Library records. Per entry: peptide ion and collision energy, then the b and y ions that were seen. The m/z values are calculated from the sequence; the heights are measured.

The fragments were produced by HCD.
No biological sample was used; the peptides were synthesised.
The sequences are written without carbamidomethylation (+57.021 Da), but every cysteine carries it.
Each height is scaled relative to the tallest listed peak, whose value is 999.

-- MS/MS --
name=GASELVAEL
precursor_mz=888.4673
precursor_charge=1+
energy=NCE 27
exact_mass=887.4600
MZ | Height | label
:-: | :-: | :-:
129.066 | 10 | b2
216.098 | 80 | b3
261.145 | 80 | y2
332.182 | 80 | y3
345.140 | 370 | b4
431.250 | 110 | y4
458.225 | 999 | b5
544.334 | 70 | y5
557.293 | 799 | b6
628.330 | 450 | b7
757.373 | 270 | b8

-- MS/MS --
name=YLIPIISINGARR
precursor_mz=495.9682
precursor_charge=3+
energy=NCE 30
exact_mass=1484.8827
MZ | Height | label
:-: | :-: | :-:
175.119 | 30 | y1
277.155 | 240 | b2
387.222 | 10 | y7(2+)
443.764 | 70 | y8(2+)
500.307 | 50 | y9(2+)
548.833 | 999 | y10(2+)
605.375 | 280 | y11(2+)
661.917 | 60 | y12(2+)
773.438 | 20 | y7
886.522 | 10 | y8

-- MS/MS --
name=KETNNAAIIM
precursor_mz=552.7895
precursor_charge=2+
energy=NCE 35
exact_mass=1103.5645
MZ | Height | label
:-: | :-: | :-:
150.058 | 949 | y1
258.145 | 30 | b2
263.142 | 849 | y2
294.143 | 100 | b5(2+)
329.661 | 390 | b6(2+)
359.193 | 20 | b3
365.180 | 180 | b7(2+)
473.235 | 40 | b4
587.278 | 160 | b5
658.315 | 240 | b6
729.353 | 989 | b7
842.437 | 999 | b8
955.521 | 110 | b9

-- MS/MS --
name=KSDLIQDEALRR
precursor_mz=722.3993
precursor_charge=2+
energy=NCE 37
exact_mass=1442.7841
MZ | Height | label
:-: | :-: | :-:
175.119 | 899 | y1
216.134 | 70 | b2
331.161 | 190 | b3
380.209 | 40 | y6(2+)
444.245 | 170 | b4
500.780 | 90 | y8(2+)
515.341 | 110 | y4
557.329 | 999 | b5
614.836 | 150 | y10(2+)
644.384 | 360 | y5
658.352 | 160 | y11(2+)
759.411 | 70 | y6
800.415 | 160 | b7
887.469 | 120 | y7
1000.553 | 130 | y8
1269.680 | 130 | b11

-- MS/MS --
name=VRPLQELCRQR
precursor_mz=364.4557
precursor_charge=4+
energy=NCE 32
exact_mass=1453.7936
MZ | Height | label
:-: | :-: | :-:
175.119 | 619 | y1
230.143 | 40 | y3(2+)
233.660 | 10 | b4(2+)
256.177 | 430 | b2
297.690 | 40 | b5(2+)
303.178 | 210 | y2
310.158 | 130 | y4(2+)
353.230 | 100 | b3
366.700 | 559 | y5(2+)
368.198 | 10 | y8(3+)
400.549 | 20 | y9(3+)
431.222 | 999 | y6(2+)
452.582 | 270 | y10(3+)
466.314 | 430 | b4
495.251 | 370 | y7(2+)
551.793 | 130 | y8(2+)
594.372 | 70 | b5
600.319 | 130 | y9(2+)
619.309 | 20 | y4

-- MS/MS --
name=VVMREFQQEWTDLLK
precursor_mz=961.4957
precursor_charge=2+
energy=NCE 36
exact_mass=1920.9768
MZ | Height | label
:-: | :-: | :-:
147.113 | 669 | y1
199.144 | 210 | b2
260.197 | 509 | y2
373.281 | 230 | y3
486.286 | 60 | b4
488.308 | 140 | y4
509.761 | 70 | b8(2+)
574.282 | 120 | b9(2+)
589.356 | 120 | y5
615.328 | 110 | b5
667.322 | 40 | b10(2+)
762.397 | 190 | b6
775.435 | 50 | y6
890.455 | 480 | b7
1018.514 | 430 | b8
1147.556 | 999 | b9
1333.636 | 50 | b10
1549.710 | 699 | b12

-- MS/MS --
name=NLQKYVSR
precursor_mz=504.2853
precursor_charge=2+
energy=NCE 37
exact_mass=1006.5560
MZ | Height | label
:-: | :-: | :-:
175.119 | 230 | y1
228.134 | 280 | b2
262.151 | 200 | y2
326.692 | 60 | y5(2+)
356.193 | 130 | b3
361.219 | 300 | y3
390.722 | 40 | y6(2+)
447.264 | 100 | y7(2+)
524.283 | 989 | y4
647.351 | 30 | b5
652.378 | 999 | y5
780.436 | 909 | y6
893.520 | 30 | y7